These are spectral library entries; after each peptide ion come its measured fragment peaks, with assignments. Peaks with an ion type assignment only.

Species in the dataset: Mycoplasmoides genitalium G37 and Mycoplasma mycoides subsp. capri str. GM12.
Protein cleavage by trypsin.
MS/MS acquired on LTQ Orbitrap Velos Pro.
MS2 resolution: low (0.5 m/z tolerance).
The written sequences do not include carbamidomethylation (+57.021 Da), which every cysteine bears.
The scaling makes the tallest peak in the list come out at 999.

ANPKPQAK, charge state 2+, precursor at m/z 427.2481
668.44 ... 999 "y6"
571.42 ... 26 "y5"
444.33 ... 44 "y4 isotope"
443.27 ... 134 "y4"
418.49 ... 270 "p-H2O(2+)"
334.85 ... 679 "y6(2+)"
186.05 ... 91 "b2"
169.05 ... 32 "b2-NH3"
ID confidence: 0.95